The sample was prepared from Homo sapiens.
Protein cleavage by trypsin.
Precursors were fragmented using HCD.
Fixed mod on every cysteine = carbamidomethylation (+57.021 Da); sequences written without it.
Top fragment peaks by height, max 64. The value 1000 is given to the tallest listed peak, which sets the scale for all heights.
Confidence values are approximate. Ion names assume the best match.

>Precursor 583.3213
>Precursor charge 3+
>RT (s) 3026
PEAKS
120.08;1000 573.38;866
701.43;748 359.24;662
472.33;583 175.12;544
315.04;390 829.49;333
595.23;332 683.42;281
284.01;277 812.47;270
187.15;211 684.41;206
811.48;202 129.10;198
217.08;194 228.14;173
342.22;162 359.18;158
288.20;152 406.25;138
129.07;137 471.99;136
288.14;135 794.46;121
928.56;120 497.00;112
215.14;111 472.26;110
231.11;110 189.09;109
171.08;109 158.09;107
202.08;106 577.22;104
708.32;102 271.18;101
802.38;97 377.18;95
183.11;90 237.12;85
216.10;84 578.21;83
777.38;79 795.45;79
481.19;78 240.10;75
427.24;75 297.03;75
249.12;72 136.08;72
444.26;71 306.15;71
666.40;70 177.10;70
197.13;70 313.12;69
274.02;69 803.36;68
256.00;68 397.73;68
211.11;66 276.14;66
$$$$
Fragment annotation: [(175.12, "y1 +R"), (288.20, "y2 +L"), (359.24, "y3 +A"), (472.33, "y4 +I"), (573.38, "y5 +T"), (701.43, "y6 +Q"), (829.49, "y7 +Q"), (928.56, "y8 +V"), (129.07, "b2 +AG"), (276.14, "b3 +F"), (377.18, "b4 +T"), (158.09, "y1-NH3"), (271.18, "y2-NH3"), (342.22, "y3-NH3"), (683.42, "y6-H2O"), (684.41, "y6-NH3"), (811.48, "y7-H2O"), (812.47, "y7-NH3"), (406.25, "y7-H2O^2"), (359.18, "b4-H2O"), (472.26, "b5-H2O"), (802.38, "b8-H2O"), (803.36, "b8-NH3"), (187.15, "internal TL-CO"), (197.13, "internal TL-H2O"), (215.14, "internal TL"), (216.10, "internal SQ"), (228.14, "internal QV"), (231.11, "internal FT-H2O"), (249.12, "internal FT"), (288.14, "internal GFT-H2O"), (306.15, "internal GFT"), (120.08, "Imm-F")]
Match: AGFTLN[Deamidated]SQVQQTIALR (low); AGFTLNSQ[Deamidated]VQQTIALR (very low); AGFTLNSQVQQTIALR as its M+1 isotope (very low)
Protein match: Calpain-8 (CAPN8, A6NHC0); Position in protein: 637-652; Precursor neutral mass: 1746.942 Da